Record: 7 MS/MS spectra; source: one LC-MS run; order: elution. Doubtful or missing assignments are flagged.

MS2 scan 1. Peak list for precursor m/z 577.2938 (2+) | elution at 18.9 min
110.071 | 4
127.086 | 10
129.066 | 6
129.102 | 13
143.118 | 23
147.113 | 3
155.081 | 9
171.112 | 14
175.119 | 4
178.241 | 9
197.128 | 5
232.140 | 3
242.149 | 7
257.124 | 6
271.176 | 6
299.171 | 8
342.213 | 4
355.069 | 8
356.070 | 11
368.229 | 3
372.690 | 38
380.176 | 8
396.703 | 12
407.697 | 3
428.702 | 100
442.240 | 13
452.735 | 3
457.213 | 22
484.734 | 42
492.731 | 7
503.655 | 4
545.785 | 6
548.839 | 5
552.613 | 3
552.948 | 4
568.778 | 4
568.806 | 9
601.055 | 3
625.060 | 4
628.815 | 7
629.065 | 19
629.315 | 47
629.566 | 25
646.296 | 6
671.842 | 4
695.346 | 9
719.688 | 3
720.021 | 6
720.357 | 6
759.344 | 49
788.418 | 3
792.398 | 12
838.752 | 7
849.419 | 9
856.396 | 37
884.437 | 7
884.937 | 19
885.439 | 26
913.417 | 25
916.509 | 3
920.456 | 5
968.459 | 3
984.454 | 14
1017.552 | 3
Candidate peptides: no confident match
Precursor neutral mass: 1152.573 Da

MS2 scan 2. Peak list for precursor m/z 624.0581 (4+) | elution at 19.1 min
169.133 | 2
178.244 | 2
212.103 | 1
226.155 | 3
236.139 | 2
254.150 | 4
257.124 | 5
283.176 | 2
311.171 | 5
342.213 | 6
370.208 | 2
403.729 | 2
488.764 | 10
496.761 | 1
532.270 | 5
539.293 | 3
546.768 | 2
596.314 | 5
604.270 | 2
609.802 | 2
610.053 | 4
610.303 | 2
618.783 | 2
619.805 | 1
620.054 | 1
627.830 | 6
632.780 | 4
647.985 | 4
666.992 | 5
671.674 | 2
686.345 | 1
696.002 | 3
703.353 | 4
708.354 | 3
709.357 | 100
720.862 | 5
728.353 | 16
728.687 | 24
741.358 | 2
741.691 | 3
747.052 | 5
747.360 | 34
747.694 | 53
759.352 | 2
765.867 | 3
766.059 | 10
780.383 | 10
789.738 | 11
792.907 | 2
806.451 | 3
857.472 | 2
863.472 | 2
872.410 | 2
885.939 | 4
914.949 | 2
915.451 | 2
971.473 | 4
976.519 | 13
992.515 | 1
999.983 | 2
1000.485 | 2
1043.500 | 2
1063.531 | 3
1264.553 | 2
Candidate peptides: no reliable match
Precursor neutral mass: 2492.203 Da

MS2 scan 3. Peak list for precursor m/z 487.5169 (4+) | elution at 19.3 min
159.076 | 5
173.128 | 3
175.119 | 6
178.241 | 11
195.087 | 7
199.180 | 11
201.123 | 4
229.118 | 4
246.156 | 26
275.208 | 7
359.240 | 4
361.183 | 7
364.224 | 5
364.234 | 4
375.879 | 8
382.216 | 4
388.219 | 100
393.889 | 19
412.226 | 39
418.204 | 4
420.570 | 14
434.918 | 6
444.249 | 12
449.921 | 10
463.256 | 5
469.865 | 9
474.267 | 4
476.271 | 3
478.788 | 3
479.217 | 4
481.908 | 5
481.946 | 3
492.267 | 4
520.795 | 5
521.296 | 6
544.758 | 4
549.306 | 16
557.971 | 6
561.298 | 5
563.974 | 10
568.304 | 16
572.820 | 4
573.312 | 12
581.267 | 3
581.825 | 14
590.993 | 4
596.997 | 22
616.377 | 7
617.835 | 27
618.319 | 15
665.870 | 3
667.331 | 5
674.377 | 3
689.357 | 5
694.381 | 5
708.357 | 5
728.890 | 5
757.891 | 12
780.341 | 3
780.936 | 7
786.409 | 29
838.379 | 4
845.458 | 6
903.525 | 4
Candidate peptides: unassigned
Precursor neutral mass: 1946.038 Da

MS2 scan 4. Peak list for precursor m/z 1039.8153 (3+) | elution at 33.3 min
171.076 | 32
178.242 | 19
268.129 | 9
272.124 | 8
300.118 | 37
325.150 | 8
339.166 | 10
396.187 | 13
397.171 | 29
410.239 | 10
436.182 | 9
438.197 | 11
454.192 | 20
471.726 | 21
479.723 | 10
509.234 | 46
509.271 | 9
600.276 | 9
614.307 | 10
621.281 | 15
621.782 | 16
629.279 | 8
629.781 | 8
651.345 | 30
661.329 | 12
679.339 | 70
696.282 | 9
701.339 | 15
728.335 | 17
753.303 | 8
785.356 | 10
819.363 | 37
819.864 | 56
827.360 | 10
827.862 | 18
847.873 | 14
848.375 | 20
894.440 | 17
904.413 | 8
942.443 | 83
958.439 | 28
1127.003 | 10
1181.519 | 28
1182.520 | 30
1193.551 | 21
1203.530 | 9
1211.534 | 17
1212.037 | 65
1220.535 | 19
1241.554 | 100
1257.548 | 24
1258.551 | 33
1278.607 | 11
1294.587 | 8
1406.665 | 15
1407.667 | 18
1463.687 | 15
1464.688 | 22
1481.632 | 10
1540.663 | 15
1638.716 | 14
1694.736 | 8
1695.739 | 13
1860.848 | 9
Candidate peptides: unassigned
Precursor neutral mass: 3116.424 Da

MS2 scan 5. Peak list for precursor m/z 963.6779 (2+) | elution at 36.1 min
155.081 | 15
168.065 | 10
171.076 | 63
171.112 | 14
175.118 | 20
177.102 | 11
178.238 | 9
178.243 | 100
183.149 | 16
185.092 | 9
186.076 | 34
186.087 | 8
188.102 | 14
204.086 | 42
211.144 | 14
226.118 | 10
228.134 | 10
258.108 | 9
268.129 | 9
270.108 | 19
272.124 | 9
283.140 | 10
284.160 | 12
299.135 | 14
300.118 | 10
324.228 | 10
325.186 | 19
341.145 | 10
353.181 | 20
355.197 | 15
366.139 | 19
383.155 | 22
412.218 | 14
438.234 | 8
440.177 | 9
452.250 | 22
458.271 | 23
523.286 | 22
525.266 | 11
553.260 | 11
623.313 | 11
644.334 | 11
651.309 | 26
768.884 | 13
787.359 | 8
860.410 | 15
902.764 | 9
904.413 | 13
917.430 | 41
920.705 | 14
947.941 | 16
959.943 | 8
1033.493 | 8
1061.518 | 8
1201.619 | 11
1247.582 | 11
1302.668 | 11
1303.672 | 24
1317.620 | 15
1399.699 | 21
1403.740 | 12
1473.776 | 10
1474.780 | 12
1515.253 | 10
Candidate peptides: no reliable match
Precursor neutral mass: 1925.341 Da

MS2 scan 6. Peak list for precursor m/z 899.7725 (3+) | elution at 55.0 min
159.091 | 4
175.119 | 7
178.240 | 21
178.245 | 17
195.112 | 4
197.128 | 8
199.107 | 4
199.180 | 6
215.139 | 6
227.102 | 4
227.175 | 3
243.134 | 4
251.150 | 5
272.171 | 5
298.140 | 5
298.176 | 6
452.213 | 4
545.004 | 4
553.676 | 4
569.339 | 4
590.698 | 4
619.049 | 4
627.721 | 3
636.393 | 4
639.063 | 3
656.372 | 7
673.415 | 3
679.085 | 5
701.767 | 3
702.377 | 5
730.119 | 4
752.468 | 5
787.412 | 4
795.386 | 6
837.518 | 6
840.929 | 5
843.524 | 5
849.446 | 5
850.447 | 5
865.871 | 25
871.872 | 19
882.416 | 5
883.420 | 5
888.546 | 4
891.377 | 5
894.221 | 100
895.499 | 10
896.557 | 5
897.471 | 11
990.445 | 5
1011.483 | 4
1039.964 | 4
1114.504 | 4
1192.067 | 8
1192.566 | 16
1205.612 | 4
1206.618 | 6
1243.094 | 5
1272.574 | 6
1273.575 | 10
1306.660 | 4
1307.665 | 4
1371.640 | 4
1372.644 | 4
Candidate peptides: no reliable match
Precursor neutral mass: 2696.296 Da

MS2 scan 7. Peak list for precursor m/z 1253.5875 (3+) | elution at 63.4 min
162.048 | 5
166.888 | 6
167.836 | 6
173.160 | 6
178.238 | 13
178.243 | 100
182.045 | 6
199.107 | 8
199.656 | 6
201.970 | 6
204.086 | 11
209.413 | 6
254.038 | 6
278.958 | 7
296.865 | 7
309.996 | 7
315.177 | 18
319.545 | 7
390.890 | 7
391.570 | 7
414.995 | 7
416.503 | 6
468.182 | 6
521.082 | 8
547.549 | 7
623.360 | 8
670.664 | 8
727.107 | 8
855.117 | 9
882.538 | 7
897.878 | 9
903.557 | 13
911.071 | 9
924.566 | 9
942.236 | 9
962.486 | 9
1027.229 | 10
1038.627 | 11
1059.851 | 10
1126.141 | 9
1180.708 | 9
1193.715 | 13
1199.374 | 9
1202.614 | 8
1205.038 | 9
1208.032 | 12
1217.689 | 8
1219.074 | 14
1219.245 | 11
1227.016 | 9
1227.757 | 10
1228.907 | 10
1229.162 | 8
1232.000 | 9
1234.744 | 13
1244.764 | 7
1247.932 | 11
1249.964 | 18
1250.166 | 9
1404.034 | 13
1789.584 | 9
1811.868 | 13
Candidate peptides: no peptide assigned
Precursor neutral mass: 3757.741 Da

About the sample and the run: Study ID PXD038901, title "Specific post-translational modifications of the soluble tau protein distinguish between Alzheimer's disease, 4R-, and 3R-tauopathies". Organism(s): Homo sapiens. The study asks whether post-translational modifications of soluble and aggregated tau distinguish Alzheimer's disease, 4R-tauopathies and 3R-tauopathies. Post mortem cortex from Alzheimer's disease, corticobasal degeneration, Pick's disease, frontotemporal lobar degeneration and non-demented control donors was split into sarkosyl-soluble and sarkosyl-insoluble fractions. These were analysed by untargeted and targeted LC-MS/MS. Sample details: material: post mortem brain cortex. The enzyme used for digestion was trypsin. Peptides were fragmented with HCD and the spectra were recorded on Orbitrap Fusion Lumos.